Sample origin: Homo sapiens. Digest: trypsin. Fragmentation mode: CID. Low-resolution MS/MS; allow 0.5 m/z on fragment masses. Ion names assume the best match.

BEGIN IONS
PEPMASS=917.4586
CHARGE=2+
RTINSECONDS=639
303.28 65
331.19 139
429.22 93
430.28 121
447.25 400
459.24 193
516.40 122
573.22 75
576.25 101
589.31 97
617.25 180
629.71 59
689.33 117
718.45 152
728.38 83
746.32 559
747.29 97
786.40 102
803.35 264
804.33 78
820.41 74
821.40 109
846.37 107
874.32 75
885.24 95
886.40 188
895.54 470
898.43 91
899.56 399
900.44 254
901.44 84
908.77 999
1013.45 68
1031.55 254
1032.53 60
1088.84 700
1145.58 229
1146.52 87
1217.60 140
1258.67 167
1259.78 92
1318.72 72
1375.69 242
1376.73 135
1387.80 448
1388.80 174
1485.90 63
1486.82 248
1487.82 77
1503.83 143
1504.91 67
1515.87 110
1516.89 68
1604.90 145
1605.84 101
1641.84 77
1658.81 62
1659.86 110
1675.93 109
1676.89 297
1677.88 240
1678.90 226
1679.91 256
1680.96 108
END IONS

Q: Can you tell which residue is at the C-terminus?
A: It is arginine (R).

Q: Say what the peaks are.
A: y4 (447.25), y5 (576.25), y6 (689.33), y10 (1088.84), y11 (1217.60), y12 (1318.72), y13 (1375.69), y14 (1503.83), b1 (331.19), b2 (459.24), b3 (516.40), b4 (617.25), b5 (746.32), b9 (1145.58), b10 (1258.67), b11 (1387.80), b12 (1515.87), b14 (1659.86), y4-H2O (429.22), y4-NH3 (430.28), y8-H2O (898.43), y8-NH3 (899.56), y14-H2O (1485.90), b5-H2O (728.38), b14-H2O (1641.84), a1 (303.28), a4 (589.31), a5 (718.45), b6-NH3 or y7-NH3 (786.40), b6 or y7 (803.35), y9 or b8 (1031.55), precursor-H2O^2 (908.77), b5 13C (747.29), b9 13C (1146.52), b10 13C (1259.78), y13 13C (1376.73), b11 13C (1388.80), y14 13C (1504.91), b12 13C (1516.89)

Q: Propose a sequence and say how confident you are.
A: (+229.16)-TQGTEGDLNLEQGSR 99%